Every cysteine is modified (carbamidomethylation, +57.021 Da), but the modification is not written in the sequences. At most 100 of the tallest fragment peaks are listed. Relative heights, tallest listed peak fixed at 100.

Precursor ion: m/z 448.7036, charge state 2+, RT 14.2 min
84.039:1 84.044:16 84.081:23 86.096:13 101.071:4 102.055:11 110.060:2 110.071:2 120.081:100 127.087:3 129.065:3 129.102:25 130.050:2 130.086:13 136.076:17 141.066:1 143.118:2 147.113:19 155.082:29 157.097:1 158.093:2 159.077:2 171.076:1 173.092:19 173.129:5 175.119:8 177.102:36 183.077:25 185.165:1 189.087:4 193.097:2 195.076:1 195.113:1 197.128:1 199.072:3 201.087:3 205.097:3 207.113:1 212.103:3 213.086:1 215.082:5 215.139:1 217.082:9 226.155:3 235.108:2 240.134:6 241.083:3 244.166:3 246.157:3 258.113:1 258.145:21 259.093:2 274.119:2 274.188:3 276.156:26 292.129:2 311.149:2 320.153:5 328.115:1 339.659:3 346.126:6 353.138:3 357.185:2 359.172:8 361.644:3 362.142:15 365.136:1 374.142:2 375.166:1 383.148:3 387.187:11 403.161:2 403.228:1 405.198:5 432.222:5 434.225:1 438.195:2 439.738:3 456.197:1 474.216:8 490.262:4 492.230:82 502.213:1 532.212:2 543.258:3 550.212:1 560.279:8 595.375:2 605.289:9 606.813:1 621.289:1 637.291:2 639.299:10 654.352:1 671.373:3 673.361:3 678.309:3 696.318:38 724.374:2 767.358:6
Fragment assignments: 147.11 -> y1; 276.16 -> y2; 405.20 -> y3; 492.23 -> y4; 639.30 -> y5; 320.15 -> y5^2; 696.32 -> y6; 767.36 -> y7; 201.09 -> b2; 129.10 -> y1-18; 130.09 -> y1-17; 258.15 -> y2-18; 387.19 -> y3-18; 474.22 -> y4-18; 621.29 -> y5-18; 311.15 -> y5-18^2; 678.31 -> y6-18; 339.66 -> y6-18^2; 183.08 -> b2-18; 102.06 -> a1; 173.09 -> a2; 101.07 -> internal AG-28; 129.07 -> internal AG; 177.10 -> internal GF-28; 189.09 -> internal SE-28; 199.07 -> internal SE-18; 205.10 -> internal GF; 207.11 -> internal FS-28; 217.08 -> internal SE; 235.11 -> internal FS; 241.08 -> internal EE-18; 259.09 -> internal EE; 274.12 -> internal GFS-18; 292.13 -> internal GFS; 328.12 -> internal SEE-18; 346.13 -> internal SEE; 84.04 -> immonium E-18; 84.08 -> immonium K-17; 120.08 -> immonium F
Possible identities: {"EAGFSEEK": 0.99}
Monoisotopic mass: 895.3923 Da; Bond coverage: 7 of 7; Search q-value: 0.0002; Order not fixed by the main ion series: none

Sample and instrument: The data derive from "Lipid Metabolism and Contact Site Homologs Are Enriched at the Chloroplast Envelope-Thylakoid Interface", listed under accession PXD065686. The sample originates from Lathyrus oleraceus. Recorded for this sample: material: chloroplast membrane fraction; extract: sucrose gradient membrane fraction, in-gel tryptic digest. Peptides were generated by digestion with trypsin. MS used: Orbitrap Eclipse.